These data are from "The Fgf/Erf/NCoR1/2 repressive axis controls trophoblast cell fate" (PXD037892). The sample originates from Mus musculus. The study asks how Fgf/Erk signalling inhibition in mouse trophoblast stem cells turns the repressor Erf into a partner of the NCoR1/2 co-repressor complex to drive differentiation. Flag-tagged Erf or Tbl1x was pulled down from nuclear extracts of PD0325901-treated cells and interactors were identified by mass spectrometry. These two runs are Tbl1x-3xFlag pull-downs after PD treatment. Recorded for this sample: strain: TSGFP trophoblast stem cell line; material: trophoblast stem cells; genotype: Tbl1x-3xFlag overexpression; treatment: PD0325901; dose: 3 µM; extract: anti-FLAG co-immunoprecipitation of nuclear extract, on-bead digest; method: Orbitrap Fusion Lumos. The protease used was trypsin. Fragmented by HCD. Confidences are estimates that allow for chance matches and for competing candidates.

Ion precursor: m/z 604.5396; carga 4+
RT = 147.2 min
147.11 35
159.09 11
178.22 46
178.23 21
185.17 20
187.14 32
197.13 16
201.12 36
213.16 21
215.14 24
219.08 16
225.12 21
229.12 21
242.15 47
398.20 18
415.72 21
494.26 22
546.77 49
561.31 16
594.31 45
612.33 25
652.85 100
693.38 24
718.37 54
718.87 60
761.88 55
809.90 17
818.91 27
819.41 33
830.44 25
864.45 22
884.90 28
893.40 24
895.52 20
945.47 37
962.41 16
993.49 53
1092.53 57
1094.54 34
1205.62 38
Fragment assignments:
| m/z | ion |
|---|---|
| 147.11 | y1 +K |
| 594.31 | y5 |
| 693.38 | y6 +V |
| 830.44 | y7 +H |
| 415.72 | y7++ |
| 945.47 | y8 +D |
| 1092.53 | y9 +F |
| 546.77 | y9++ |
| 1205.62 | y10 +L |
| 652.85 | y11++ +V |
| 718.37 | y12++ +M |
| 761.88 | y13++ +S |
| 818.91 | y14++ +N |
| 242.15 | b2 +LQ |
| 809.90 | y14-H2O++ |
| 884.90 | y15-NH3++ |
| 225.12 | b2-NH3 |
| 398.20 | b4-H2O |
| 612.33 | b6-H2O |
| 962.41 | b9-H2O |
| 185.17 | internal VL-CO |
| 187.14 | internal LT-CO |
| 197.13 | internal LT-H2O |
| 201.12 | internal SL |
| 213.16 | internal VL |
| 215.14 | internal LT |
| 219.08 | internal SM |
| 718.87 | y12++ 13C |
| 819.41 | y14++ 13C |
Hits:
* LQSSLTC[Methylthio]NSMVLFDHVGC[Methylthio]LKK (confident, 99%)
Modified residues: methylthio (MMTS) blocking on C7 and methylthio (MMTS) blocking on C18; Theoretical neutral mass: 2414.1289 Da; Precursor error: +0.2 ppm; Share of listed intensity explained: 78%; Cleavages seen: 12 of 20; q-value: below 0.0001; Order not shown by the fragments: L1-Q2, S3-C7, G17-K20